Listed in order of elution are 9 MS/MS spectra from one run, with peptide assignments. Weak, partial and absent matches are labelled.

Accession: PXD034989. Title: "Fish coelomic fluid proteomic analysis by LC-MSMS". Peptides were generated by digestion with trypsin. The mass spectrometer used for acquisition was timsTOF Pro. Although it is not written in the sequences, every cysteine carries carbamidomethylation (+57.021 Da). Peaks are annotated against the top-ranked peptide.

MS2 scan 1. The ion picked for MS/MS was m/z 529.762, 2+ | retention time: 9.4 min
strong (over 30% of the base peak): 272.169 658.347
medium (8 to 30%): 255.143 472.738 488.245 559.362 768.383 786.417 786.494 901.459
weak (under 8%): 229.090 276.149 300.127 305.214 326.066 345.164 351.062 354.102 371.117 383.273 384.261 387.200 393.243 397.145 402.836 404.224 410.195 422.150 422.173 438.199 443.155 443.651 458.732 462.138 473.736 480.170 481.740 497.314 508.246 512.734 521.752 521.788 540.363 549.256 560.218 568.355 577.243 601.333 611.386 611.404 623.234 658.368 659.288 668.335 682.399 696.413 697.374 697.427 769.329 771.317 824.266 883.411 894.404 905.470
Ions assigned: y2 +PR (272.169), y3 +D (387.200), y4 +T (488.245), y5 +L (601.333), y6 +G (658.347), y7 +Q (786.417), y2-NH3 (255.143), y8-NH3 (883.411)
Call: ASNQGLTDPR (99%)
Mods: none | Monoisotopic mass: 1057.5152 Da

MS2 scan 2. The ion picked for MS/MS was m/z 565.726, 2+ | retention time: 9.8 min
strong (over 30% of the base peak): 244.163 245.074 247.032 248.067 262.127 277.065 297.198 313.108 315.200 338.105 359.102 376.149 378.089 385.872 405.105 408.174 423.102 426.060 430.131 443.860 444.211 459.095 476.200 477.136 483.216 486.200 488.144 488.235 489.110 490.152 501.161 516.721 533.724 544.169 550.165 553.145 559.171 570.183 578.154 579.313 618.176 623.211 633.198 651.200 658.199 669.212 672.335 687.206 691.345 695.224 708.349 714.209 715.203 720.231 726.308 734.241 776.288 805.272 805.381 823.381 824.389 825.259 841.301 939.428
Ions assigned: y2 +PK (244.163), y3 +A (315.200), y5 +YT (579.313), y6 +E (708.349), y7 +D (823.381), b3 +M(+15.99)CD (423.102), b5 +EY (715.203), y7-H2O (805.381), b3-CH4SO (359.102), b4-CH4SO (488.144), a5 (687.206), precursor-CH4SO²⁺ (533.724)
Call: M(+15.99)CDEYTAPK (90%)
Mods: oxidation on M1 | Monoisotopic mass: 1129.4420 Da

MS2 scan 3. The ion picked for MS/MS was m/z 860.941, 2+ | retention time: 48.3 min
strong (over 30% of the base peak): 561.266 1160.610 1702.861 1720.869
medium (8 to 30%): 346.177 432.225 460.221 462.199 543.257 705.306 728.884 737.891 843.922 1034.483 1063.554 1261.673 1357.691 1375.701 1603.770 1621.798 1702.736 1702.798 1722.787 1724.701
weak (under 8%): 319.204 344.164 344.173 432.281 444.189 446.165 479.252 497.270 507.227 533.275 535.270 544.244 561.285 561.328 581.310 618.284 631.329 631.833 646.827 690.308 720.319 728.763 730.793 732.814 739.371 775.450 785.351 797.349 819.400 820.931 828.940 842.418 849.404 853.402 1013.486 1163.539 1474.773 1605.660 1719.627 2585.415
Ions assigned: y3 +TAK (319.204), y4 +I (432.281), y5 +E (561.328), y7 +TL (775.450), y11 (1063.554), y12 +P (1160.610), y13 +T (1261.673), y13²⁺ (631.329), y14 +N (1375.701), y15 +V (1474.773), y15²⁺ (737.891), y16 +M(+15.99) (1621.798), b3 +VM(+15.99)V (346.177), b4 +N (460.221), b5 +T (561.266), y14-H2O (1357.691), y15-H2O²⁺ (728.884), y16-H2O (1603.770), b5-CH4SO (497.270), b5-H2O (543.257), b5-NH3 (544.244), a4 (432.225), a5 (533.275), precursor-CH4SO²⁺ (828.940), precursor (1720.869), int M(+15.99)VNT (462.199), y13²⁺ iso1 (631.833)
Call: VM(+15.99)VNTPGGSSTLEITAK (99%)
Mods: oxidation on M2 | Monoisotopic mass: 1719.8713 Da

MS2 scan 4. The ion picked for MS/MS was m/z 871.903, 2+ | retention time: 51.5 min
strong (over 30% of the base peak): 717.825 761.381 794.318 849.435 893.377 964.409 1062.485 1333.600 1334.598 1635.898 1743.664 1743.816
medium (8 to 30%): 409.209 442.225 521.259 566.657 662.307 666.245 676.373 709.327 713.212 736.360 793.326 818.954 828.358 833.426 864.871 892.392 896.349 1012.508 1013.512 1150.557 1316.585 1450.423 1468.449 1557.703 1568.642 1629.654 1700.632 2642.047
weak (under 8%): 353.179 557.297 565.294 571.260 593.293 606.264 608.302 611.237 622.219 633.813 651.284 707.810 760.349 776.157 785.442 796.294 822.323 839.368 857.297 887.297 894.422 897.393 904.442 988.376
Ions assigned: y5 (666.245), y6 +Q (794.318), y7 +V (893.377), y8 +A (964.409), y12 (1334.598), b4 (409.209), b6 +PS (593.293), y12-H2O (1316.585), y13-H2O²⁺ (709.327), b7-H2O (662.307), b8-H2O (761.381), a6 (565.294)
Call: (-17.03)-QPVTPSSVAVQCSEDR (90%)
Mods: cyclisation to pyroglutamate on the N-terminus | Monoisotopic mass: 1741.7941 Da

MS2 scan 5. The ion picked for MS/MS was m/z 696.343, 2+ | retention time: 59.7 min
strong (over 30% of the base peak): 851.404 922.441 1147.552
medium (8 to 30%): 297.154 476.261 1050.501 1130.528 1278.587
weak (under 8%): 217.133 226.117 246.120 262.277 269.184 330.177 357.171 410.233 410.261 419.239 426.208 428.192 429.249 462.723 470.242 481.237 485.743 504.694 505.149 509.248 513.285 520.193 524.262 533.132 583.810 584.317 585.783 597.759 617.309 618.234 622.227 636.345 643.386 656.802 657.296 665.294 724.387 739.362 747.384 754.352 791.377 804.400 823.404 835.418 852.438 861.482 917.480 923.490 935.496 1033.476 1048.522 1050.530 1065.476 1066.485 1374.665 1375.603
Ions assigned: y3 +LMR (419.239), y4 +G (476.261), y6 +YD (754.352), y7 +P (851.404), y7²⁺ (426.208), y8 +A (922.441), y9 +Q (1050.501), y10 +P (1147.552), y11 +M (1278.587), b4 (470.242), y9-NH3 (1033.476), y10-NH3 (1130.528), a2 (217.133), int PQ (226.117), int PQA (297.154), int MPQA (428.192)
Call: IMPQAPYDGLMR (99%)
Mods: none | Monoisotopic mass: 1390.6737 Da

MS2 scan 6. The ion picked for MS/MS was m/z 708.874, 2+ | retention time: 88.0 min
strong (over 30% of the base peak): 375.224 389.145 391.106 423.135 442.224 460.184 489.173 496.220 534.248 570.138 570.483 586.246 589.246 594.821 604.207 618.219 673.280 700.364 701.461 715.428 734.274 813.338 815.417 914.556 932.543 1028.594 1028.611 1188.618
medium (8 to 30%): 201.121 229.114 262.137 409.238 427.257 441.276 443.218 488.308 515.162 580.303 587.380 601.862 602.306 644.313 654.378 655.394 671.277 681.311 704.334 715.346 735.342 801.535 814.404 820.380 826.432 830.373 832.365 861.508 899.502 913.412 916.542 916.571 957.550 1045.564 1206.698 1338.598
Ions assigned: y2 +DK (262.137), y3 +L (375.224), y4 +L (488.308), y5 +V (587.380), y8 +DVL (914.556), y9 +N (1028.594), y10 +C (1188.618), y10²⁺ (594.821), b2 +DI (229.114), b3 +C (389.145), b5 +ND (618.219), b7 +VL (830.373), b7-NH3 (813.338), a2 (201.121), precursor-NH3²⁺ (700.364), int DVLV (427.257), int CNDV (489.173)
Call: DICNDVLVLLDK (99%)
Mods: only the fixed ones | Monoisotopic mass: 1415.7330 Da

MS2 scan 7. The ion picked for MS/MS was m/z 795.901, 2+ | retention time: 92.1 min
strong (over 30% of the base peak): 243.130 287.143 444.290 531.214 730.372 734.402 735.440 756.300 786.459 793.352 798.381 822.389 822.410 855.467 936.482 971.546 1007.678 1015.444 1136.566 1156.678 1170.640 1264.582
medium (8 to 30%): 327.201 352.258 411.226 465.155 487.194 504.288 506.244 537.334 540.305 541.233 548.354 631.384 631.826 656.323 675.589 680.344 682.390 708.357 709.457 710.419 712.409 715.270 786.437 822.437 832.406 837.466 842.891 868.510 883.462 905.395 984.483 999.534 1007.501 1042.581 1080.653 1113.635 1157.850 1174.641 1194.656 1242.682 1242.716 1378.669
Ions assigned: y5 (708.357), y6 +N (822.389), y10 (1264.582), b3 +VNL (327.201), b6 +EEA (656.323), b8 +LN (883.462), y11-H2O²⁺ (680.344)
Call: VNLEEALNEFWAR (90%)
Mods: none | Monoisotopic mass: 1589.7838 Da
Probably mixed in: AYLAGAAADVLEIGVR [z=2] - y4 (444.290), y9 (971.546), y10 (1042.581), y12 (1170.640)

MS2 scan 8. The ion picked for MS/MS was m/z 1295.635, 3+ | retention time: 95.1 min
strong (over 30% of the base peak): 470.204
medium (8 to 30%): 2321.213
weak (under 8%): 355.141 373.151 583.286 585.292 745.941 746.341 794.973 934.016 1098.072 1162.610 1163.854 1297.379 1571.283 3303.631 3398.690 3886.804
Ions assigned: y3 +PCP (373.151), y4 +P (470.204), y5 +I (583.286), y6 +Y (746.341), b15²⁺ (794.973), b17²⁺ +YD (934.016), b20 +YYQ (2321.213), y3-H2O (355.141), b30-NH3 (3398.690)
Call: QVLAVQDLKPAVVQVYDYYQPSDAFETAYIPPCP (60%)

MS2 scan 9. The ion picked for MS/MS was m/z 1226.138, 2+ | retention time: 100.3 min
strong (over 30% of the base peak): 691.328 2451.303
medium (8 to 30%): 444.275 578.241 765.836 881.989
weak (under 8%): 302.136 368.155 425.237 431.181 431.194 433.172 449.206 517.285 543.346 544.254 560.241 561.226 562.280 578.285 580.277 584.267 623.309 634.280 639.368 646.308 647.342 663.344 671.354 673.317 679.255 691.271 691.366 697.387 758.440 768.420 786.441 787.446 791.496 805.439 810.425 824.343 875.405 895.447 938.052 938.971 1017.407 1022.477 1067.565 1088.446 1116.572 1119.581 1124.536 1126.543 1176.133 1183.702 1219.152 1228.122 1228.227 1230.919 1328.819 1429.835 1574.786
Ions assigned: y4 (444.275), y5 +V (543.346), y13 (1429.835), b3 +TAE (302.136), b4 +F (449.206), b5 +E (578.241), b6 +I (691.328), b8 +PS (875.405), b9 +F (1022.477), b4-H2O (431.194), b5-H2O (560.241), b6-H2O (673.317), precursor (2451.303), int PSFTF (580.277), int PLTDLV (639.368)
Call: TAEFEIPSFTFPLTDLVVPSIK (90%)
Mods: none | Monoisotopic mass: 2450.2985 Da